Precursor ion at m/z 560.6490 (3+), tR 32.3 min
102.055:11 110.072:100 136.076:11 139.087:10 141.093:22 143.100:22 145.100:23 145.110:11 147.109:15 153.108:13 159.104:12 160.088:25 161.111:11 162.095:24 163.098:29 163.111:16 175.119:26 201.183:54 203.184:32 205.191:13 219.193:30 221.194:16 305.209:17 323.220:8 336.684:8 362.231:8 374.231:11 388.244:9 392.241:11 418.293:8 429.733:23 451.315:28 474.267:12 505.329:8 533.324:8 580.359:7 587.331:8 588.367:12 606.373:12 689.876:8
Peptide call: [iTRAQ8plex]-SITHDIEEK[iTRAQ8plex]
Probability correct: 0.99
Mods: an iTRAQ 8-plex tag on the N-terminus and an iTRAQ 8-plex tag on K9; Elemental formula: C59[13C]14H122N18[15N]2O24; Calculated mass: 1678.9351 Da; Intensity explained: 31%; Backbone bonds with an ion: 6 of 8; Protein match: Septin-9 (SEPTIN9, Q9UHD8)
Peak identities: 102.055 = Imm-E, 110.072 = Imm-H, 305.209 = tag ion, 392.241 = b1, 429.733 = b5²⁺, 451.315 = y1, 505.329 = b2, 580.359 = y2, 588.367 = b3-H2O, 606.373 = b3

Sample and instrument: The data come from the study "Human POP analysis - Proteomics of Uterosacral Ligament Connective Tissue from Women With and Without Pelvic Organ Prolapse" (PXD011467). Source organism: Homo sapiens. Sample conditions: material: uterosacral ligament connective tissue. Digested with trypsin. Instrument for these spectra: Q Exactive.